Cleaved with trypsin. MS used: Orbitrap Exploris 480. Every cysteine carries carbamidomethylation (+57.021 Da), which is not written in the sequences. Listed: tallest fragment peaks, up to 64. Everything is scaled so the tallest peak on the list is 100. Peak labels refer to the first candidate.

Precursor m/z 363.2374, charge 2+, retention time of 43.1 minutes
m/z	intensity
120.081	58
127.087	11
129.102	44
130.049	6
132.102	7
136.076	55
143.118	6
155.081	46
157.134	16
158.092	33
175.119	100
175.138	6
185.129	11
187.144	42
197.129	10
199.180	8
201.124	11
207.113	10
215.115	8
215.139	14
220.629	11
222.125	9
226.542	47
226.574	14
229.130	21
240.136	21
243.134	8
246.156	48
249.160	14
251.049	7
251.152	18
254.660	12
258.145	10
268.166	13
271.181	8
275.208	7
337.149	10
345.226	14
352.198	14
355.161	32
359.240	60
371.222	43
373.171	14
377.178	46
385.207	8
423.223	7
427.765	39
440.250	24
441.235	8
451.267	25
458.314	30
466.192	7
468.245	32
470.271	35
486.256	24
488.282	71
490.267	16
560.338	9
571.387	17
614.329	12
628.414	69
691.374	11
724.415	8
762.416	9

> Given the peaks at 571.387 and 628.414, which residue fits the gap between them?
They sit 57.027 apart, and that matches glycine (G) (residue mass 57.021).

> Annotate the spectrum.
175.12 (y1 +R); 345.23 (y3 +IG); 571.39 (y5 +IL); 628.41 (y6 +G); 155.08 (b2 +PG); 268.17 (b3 +I); 158.09 (y1-NH3); 215.12 (y2-NH3); 127.09 (a2)

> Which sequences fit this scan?
PGILIGR [95%]

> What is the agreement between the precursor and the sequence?
Taking 363.2371 as the calculated m/z, the error equals +0.9 ppm.

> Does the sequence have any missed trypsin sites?
Missed sites: 0.

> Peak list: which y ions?
y1, y3, y5 and y6.

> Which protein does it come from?
Small ribosomal subunit protein uS3 (rpsC, H9UD91), residues 73 to 79.